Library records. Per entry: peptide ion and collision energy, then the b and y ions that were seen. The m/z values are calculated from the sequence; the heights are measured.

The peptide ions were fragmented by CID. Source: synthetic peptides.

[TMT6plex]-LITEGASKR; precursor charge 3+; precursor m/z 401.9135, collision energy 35
mz[175.119]=200 = y1
mz[195.627]=90 = y3²⁺
mz[231.145]=170 = y4²⁺
mz[259.656]=999 = y5²⁺
mz[303.214]=70 = y2
mz[324.177]=140 = y6²⁺
mz[343.254]=200 = b1
mz[374.701]=180 = y7²⁺
mz[390.246]=649 = y3
mz[431.243]=40 = y8²⁺
mz[456.338]=500 = b2
mz[461.283]=190 = y4
mz[515.311]=70 = b8²⁺
mz[518.305]=709 = y5
mz[557.386]=350 = b3
mz[647.347]=190 = y6
mz[686.429]=320 = b4
mz[743.450]=120 = b5
mz[748.395]=10 = y7
mz[814.487]=20 = b6

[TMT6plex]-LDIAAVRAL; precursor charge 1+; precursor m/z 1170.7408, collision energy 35
mz[458.281]=110 = b2
mz[529.346]=20 = y5
mz[571.365]=50 = b3
mz[600.383]=80 = y6
mz[642.402]=100 = b4
mz[713.440]=999 = b5
mz[812.508]=150 = b6
mz[828.494]=60 = y8
mz[968.609]=190 = b7
mz[1039.646]=100 = b8

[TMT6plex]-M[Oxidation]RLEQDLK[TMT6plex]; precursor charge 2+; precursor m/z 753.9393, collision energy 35
mz[376.276]=90 = y1
mz[377.206]=30 = b1
mz[452.250]=20 = b5²⁺
mz[487.790]=20 = y6²⁺
mz[489.360]=999 = y2
mz[509.763]=30 = b6²⁺
mz[533.307]=20 = b2
mz[566.305]=30 = b7²⁺
mz[604.387]=50 = y3
mz[646.391]=40 = b3
mz[732.445]=250 = y4
mz[775.433]=90 = b4
mz[861.488]=30 = y5
mz[903.492]=20 = b5
mz[974.572]=40 = y6
mz[1018.519]=539 = b6
mz[1130.673]=10 = y7
mz[1131.603]=40 = b7

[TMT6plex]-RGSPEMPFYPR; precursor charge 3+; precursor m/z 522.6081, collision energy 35
mz[175.119]=125 = y1
mz[265.666]=62 = b3²⁺
mz[272.172]=125 = y2
mz[291.655]=62 = y4²⁺
mz[314.192]=62 = b4²⁺
mz[340.182]=375 = y5²⁺
mz[378.714]=999 = b5²⁺
mz[435.235]=250 = y3
mz[443.293]=62 = b2
mz[444.234]=562 = b6²⁺
mz[470.223]=62 = y7²⁺
mz[492.760]=250 = b7²⁺
mz[566.295]=250 = b8²⁺
mz[582.303]=250 = y4
mz[590.776]=125 = y10²⁺
mz[647.826]=437 = b9²⁺
mz[679.356]=812 = y5
mz[696.353]=187 = b10²⁺
mz[756.420]=187 = b5
mz[810.397]=187 = y6
mz[887.461]=250 = b6